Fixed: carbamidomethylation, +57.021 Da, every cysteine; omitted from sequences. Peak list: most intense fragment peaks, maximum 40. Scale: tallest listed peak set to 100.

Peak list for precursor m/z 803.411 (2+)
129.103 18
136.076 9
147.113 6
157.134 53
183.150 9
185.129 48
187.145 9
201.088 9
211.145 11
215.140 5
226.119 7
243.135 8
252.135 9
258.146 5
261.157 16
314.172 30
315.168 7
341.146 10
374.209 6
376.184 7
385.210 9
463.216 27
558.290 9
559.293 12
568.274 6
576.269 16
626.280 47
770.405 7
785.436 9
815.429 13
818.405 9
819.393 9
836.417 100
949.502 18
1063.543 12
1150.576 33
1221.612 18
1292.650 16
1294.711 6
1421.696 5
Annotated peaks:
y1-H2O	129.103
immonium Y	136.076
y1	147.113
a2	157.134
internal LP-CO	183.150
b2	185.129
internal EA	201.088
internal LP	211.145
internal LE-CO	215.140
internal LE	243.135
y2	261.157
b3	314.172
internal SNL	315.168
internal PIY	374.209
y3	376.184
b4	385.210
y4	463.216
internal PIYSN[Deamidated]	576.269
y5	626.280
b8	770.405
y7-H2O	818.405
y7-NH3	819.393
y7	836.417
y8	949.502
y9	1063.543
y10	1150.576
y11	1221.612
y12	1292.650
y13	1421.696
Plausible peptides: {"ALEAASNLPIYSN[Deamidated]NK": "95%"}
Residues whose order the peaks leave open: A1-L2, P9-I10

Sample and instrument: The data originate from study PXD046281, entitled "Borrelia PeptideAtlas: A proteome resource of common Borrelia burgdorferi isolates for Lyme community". The sample was prepared from Borreliella burgdorferi. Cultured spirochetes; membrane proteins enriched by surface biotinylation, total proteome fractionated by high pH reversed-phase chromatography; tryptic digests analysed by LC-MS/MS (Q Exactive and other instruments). Recorded for this sample: run type: fraction series; strain: B31-5A4; extract: total proteome, high pH reversed-phase fractionation; fraction: fraction 14.